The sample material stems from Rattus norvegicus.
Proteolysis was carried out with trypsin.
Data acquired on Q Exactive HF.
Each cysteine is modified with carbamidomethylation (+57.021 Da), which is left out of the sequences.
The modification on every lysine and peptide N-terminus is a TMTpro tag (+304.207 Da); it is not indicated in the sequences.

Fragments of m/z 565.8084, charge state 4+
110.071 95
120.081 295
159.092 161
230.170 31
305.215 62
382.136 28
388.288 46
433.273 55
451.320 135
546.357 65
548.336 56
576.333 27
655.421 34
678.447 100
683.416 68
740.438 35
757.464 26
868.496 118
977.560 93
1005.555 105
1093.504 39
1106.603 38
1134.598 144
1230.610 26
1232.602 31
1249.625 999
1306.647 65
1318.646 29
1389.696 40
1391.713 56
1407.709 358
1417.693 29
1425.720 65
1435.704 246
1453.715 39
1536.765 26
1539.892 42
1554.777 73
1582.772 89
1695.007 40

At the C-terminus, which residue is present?
Lysine, symbol K.

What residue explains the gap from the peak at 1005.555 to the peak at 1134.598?
The peaks are 129.043 apart, matching glutamate (E) with residue mass 129.043.

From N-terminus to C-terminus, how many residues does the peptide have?
It has 13 residues.

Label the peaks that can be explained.
451.32 = y1; 678.45 = y3; 433.27 = b1; 546.36 = b2; 683.42 = b3; 740.44 = b4; 868.50 = b5; 1005.56 = b6; 1134.60 = b7; 1249.63 = b8; 1435.70 = b9; 1582.77 = b10; 548.34 = y2-17; 1232.60 = b8-17; 1417.69 = b9-18; 655.42 = a3; 977.56 = a6; 1106.60 = a7; 1407.71 = a9; 1554.78 = a10; 382.14 = int(HED); 110.07 = immonium H; 120.08 = immonium F; 159.09 = immonium W; 305.22 = cleaved tag

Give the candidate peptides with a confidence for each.
- QLHGQHEDWFINK - 0.99

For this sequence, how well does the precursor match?
The calculated m/z equals 565.8084; accordingly, the error equals 0.0 ppm.

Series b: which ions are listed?
b1, b2, b3, b4, b5, b6, b7, b8, b9 and b10.